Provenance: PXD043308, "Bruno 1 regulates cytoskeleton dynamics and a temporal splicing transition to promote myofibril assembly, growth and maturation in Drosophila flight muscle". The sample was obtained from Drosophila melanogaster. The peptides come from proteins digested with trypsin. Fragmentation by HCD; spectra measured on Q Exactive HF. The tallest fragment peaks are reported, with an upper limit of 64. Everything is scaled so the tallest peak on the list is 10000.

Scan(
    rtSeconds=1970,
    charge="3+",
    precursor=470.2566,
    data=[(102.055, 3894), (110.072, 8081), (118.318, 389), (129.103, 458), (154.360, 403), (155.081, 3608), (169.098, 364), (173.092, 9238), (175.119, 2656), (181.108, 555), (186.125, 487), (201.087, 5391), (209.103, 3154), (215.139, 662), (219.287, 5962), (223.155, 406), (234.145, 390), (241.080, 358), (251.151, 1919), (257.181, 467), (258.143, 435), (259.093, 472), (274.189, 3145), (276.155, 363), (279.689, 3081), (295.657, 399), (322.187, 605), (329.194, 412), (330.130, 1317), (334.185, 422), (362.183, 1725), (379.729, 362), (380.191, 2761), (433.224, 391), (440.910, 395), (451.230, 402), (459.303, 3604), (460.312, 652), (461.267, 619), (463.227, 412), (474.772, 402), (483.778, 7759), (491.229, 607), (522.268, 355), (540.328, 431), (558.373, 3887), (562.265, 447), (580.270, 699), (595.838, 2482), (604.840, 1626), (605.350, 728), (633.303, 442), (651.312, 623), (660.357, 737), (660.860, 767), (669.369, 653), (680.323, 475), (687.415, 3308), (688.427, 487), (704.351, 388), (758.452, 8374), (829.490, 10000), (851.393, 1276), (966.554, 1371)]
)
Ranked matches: {"AEELHAAEVK(+57.02)VR": "90%"}
Modifications: carbamidomethylation on K10 | Chemical formula: C60H101N19O20 | Precursor mass error: +0.7 ppm | Bonds covered: 11 of 11 | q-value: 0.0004 | Stretches of unproven order: none
Peak assignments:
y1: 175.119
y2: 274.189
y3: 459.303
y4: 558.373
y4²⁺: 279.689
y5: 687.415
y6: 758.452
y6²⁺: 379.729
y7: 829.490
y8: 966.554
y8²⁺: 483.778
y10²⁺: 604.840
y11²⁺: 669.369
b2: 201.087
b3: 330.130
b5: 580.270
b6: 651.312
b8: 851.393
y8-H2O²⁺: 474.772
y10-H2O²⁺: 595.838
y11-H2O²⁺: 660.357
b5-H2O: 562.265
b6-H2O: 633.303
a2: 173.092
internal HA-CO: 181.108
internal HA: 209.103
internal LH-CO: 223.155
internal EE-H2O: 241.080
internal LH: 251.151
internal EE: 259.093
internal LHA: 322.187
internal ELH-H2O: 362.183
internal ELH: 380.191
internal ELHA: 451.230
E immonium: 102.055
H immonium: 110.072
y11-H2O²⁺ iso1: 660.860